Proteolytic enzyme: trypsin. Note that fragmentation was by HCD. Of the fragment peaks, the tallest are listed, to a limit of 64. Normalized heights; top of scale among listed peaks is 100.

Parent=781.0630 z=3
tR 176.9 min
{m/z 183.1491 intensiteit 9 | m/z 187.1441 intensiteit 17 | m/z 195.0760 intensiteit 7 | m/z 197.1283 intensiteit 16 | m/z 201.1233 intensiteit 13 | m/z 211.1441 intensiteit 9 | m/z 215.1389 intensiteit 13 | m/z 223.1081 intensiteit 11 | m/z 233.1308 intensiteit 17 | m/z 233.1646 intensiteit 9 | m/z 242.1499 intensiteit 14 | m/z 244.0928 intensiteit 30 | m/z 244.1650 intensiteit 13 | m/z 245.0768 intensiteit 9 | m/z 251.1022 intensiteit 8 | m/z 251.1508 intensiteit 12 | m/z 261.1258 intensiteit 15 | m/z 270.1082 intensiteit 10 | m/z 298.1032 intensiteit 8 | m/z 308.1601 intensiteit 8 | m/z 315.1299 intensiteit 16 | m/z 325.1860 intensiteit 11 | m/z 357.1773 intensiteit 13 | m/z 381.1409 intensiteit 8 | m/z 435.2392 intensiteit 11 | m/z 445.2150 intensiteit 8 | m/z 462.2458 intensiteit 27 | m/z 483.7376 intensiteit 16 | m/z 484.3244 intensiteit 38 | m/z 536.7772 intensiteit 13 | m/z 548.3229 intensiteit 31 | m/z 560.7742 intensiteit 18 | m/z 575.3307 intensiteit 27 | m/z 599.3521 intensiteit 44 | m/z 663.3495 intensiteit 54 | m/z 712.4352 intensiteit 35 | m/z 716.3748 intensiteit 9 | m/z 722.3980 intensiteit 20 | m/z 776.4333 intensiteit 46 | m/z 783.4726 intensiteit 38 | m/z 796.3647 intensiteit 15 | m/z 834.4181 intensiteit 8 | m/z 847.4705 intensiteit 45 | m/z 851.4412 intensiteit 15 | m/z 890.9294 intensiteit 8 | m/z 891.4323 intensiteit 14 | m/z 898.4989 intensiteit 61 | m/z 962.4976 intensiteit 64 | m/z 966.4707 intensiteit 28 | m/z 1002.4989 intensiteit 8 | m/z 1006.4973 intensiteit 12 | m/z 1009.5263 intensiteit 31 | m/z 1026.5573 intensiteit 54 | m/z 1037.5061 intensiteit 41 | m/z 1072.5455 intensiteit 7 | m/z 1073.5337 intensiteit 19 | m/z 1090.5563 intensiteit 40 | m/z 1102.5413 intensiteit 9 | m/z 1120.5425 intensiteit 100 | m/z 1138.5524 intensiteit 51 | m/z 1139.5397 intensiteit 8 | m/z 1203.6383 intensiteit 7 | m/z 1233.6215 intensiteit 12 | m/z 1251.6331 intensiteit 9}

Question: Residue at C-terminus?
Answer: Arginine [R].

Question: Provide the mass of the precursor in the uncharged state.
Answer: The value is 2340.167 Da, the product of (m/z − 1.00728) and 3.

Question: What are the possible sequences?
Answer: NPIHLFEDATIQDAIDLM(ox)IR
How sure: 99%

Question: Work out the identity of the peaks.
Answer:
183.1491  int(PI-CO)
187.1441  int(TI-CO)
195.0760  b2-NH3
197.1283  int(TI-H2O)
211.1441  int(PI)
215.1389  int(TI)
233.1308  int(LM(ox)-CO)
242.1499  int(IQ)
244.0928  int(QD)
245.0768  int(ED)
251.1508  int(IH)
261.1258  int(LM(ox))
308.1601  b3-NH3
315.1299  int(QDA)
325.1860  b3
357.1773  int(IQD)
435.2392  y3
445.2150  b4-NH3
462.2458  b4
483.7376  b8²⁺
484.3244  y4-CH4SO
536.7772  y9-H2O²⁺
548.3229  y4
560.7742  b10-H2O²⁺
575.3307  b5
599.3521  y5-CH4SO
663.3495  y5
712.4352  y6-CH4SO
722.3980  b6
776.4333  y6
783.4726  y7-CH4SO
834.4181  b7-NH3
847.4705  y7
851.4412  b7
898.4989  y8-CH4SO
962.4976  y8
966.4707  b8
1026.5573  y9-CH4SO
1037.5061  b9
1072.5455  y9-H2O
1073.5337  y9-NH3
1090.5563  y9
1120.5425  b10-H2O
1138.5524  b10
1203.6383  y10
1233.6215  b11-H2O
1251.6331  b11

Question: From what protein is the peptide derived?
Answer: Inosine-5'-monophosphate dehydrogenase (guaB, Q8KCW4), residues 96 to 115.

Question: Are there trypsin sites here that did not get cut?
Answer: No missed sites.

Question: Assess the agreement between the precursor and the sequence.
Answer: Calc. m/z 781.0667, error -4.8 ppm.

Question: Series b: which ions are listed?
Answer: b3, b4, b5, b6, b7, b8, b9, b10 and b11.